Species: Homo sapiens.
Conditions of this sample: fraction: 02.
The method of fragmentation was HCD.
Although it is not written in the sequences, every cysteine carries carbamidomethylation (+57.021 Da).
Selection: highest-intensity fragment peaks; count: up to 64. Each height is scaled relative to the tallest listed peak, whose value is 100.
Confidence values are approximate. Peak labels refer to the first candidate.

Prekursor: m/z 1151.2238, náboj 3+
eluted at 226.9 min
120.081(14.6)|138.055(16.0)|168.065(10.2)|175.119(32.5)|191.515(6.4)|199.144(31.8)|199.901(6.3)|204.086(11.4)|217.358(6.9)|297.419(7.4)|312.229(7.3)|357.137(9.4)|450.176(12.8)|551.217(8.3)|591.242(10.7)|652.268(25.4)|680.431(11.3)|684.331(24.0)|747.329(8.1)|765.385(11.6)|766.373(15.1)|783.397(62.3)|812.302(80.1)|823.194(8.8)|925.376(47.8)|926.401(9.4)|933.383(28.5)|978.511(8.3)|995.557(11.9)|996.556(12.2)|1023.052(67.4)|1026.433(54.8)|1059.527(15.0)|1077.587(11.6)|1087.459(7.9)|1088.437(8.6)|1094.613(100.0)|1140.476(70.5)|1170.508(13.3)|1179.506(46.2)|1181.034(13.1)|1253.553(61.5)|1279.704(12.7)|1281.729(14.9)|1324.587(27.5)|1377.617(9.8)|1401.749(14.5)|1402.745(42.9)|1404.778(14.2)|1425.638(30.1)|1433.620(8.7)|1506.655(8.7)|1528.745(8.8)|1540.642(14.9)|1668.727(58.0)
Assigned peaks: y1 +R (175.12), y3 +CD (450.18), y4 +T (551.22), y5 +T (652.27), y6 +C (812.30), y7 +I (925.38), y8 +T (1026.43), y9 +N (1140.48), y10 +L (1253.55), y11 +A (1324.59), y12 +T (1425.64), y13 +D (1540.64), y15 +GA (1668.73), y22 2+ (1179.51), b2 +VV (199.14), b3 +I (312.23), b7 (680.43), b10 +SNN (995.56), b11 +V (1094.61), y22-H2O 2+ (1170.51), y26-H2O 2+ (1377.62), b10-NH3 (978.51), b11-NH3 (1077.59), PGSD internal (357.14), PGSDFS internal (591.24), imm. F (120.08), b10 isotope (996.56)
Sequences that fit:
1. VVIPATVSNNVPGSDFSVGADTALNTICTTCDR (prob. 99%)
Modifications: only the fixed ones; Bonds covered: 18 of 32; Precursor neutral mass: 3450.650 Da